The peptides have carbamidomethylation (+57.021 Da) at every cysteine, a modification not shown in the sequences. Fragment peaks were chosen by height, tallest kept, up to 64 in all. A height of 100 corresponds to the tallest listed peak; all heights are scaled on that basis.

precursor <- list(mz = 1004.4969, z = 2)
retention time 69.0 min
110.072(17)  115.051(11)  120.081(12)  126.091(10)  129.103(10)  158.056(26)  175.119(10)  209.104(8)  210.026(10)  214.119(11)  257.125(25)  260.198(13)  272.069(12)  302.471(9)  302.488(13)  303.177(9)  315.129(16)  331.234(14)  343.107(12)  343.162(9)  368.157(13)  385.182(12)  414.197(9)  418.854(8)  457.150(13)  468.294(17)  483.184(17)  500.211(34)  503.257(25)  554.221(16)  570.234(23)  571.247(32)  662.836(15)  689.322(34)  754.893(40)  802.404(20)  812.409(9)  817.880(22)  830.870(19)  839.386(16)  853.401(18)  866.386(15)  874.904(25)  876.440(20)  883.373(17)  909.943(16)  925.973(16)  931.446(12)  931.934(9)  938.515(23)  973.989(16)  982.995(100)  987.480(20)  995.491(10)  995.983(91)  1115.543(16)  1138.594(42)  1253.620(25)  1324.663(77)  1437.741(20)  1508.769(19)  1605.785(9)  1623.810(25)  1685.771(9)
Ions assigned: y2 = 260.198; y3 = 331.234; y4 = 468.294; y8 = 938.515; y10 = 1138.594; y11 = 1253.620; y12 = 1324.663; y12^2+ = 662.836; y13 = 1437.741; y14 = 1508.769; y14^2+ = 754.893; y15 = 1623.810; y15^2+ = 812.409; y16^2+ = 876.440; y17^2+ = 925.973; b1 = 158.056; b2 = 257.125; b3 = 385.182; b4 = 500.211; b5 = 571.247; b15^2+ = 839.386; b16^2+ = 874.904; b17^2+ = 931.446; y1-H2O = 129.103; y15-H2O = 1605.785; b3-NH3 = 368.157; b4-NH3 = 483.184; b5-NH3 = 554.221; b15-NH3^2+ = 830.870; b16-NH3^2+ = 866.386; p-H2O^2+ = 995.491; p-NH3^2+ = 995.983; HA internal = 209.104; QDA internal = 315.129; VQD internal = 343.162; VQDA internal = 414.197; Imm-H = 110.072
Interpretation: (carb)-NVQDAIADAEQRGEHALK 65%
Measured neutral mass: 2006.979 Da

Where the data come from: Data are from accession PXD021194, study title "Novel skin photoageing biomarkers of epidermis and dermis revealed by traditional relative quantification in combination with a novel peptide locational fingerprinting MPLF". Organism(s): Homo sapiens. Conditions of this sample: material: skin epidermis. Peptides were produced with trypsin as the protease. Fragment spectra were generated by HCD and measured on Q Exactive.